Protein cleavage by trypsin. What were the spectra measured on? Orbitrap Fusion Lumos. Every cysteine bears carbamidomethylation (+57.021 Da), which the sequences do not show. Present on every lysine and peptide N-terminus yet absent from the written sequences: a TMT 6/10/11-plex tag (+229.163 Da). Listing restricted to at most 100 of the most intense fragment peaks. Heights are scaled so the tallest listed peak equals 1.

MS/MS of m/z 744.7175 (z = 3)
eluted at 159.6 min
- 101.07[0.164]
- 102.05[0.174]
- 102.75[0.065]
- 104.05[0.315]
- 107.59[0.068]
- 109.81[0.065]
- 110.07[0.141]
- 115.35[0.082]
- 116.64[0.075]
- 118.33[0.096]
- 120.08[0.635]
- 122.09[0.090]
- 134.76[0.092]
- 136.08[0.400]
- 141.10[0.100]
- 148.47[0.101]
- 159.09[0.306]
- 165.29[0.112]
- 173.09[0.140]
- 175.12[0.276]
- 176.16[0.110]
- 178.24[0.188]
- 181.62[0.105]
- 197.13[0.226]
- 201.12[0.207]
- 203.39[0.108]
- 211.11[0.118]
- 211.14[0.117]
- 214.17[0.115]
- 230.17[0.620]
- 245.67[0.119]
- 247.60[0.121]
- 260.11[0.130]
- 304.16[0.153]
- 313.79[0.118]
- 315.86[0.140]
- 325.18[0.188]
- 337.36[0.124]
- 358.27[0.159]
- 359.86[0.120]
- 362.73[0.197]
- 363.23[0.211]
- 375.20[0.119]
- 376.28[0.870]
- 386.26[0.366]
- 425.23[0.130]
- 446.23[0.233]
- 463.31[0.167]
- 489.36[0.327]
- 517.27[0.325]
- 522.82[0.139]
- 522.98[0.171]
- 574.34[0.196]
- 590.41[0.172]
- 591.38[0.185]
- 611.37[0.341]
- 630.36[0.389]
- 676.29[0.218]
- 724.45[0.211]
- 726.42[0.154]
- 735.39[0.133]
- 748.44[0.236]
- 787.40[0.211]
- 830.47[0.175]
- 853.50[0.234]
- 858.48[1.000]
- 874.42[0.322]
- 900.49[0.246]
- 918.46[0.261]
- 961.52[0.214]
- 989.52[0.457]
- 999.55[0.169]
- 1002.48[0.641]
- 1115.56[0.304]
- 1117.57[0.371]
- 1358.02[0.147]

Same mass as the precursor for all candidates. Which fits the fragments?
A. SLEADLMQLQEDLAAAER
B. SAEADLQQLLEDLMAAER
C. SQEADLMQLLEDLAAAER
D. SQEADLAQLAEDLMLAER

Best fit: A

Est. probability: 0.99
Identified fragments: y1 (175.12); y2 (304.16); y3 (375.20); y4 (446.23); y5 (517.27); y8 (874.42); y9 (1002.48); y10 (1115.56); b6 (858.48); b7 (989.52); b8 (1117.57); a7 (961.52); Q immonium (101.07); E immonium (102.05); M immonium (104.05); intact tag (230.17)